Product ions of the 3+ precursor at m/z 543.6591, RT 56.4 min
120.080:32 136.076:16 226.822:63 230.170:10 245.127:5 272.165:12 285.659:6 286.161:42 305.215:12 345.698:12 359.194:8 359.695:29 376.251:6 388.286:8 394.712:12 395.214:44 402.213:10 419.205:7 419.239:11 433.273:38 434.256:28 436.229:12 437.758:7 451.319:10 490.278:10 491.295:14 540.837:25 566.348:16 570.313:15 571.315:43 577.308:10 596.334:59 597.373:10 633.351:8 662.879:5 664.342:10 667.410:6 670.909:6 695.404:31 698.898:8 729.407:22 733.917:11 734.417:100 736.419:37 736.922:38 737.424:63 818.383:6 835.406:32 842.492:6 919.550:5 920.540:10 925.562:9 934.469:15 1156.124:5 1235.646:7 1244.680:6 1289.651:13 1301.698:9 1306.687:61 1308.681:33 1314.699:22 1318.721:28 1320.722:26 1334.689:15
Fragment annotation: 436.229 [y4+], 434.256 [b1+ +[+304.2071]-E], 491.295 [b3++ +DK[+304.2071]], 540.837 [b4++ +V], 597.373 [b5++ +I], 670.909 [b6++ +F], 419.205 [y4-NH3+], 120.080 [F immonium], 305.215 [tag ion]
Peptide candidates: {"[+304.2071]-EDK[+304.2071]VIFGGR": "90%"}
Mods: a TMTpro tag on the N-terminus and a TMTpro tag on K3
Precursor mass error: +0.7 ppm
Intensity explained: 11%
Cleavages seen: 5 of 8
Neutral mass: 1627.955 Da
Order taken from the database: D2-K3, G7-R9

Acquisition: enzyme=trypsin. For these measurements the instrument was Orbitrap Fusion Lumos.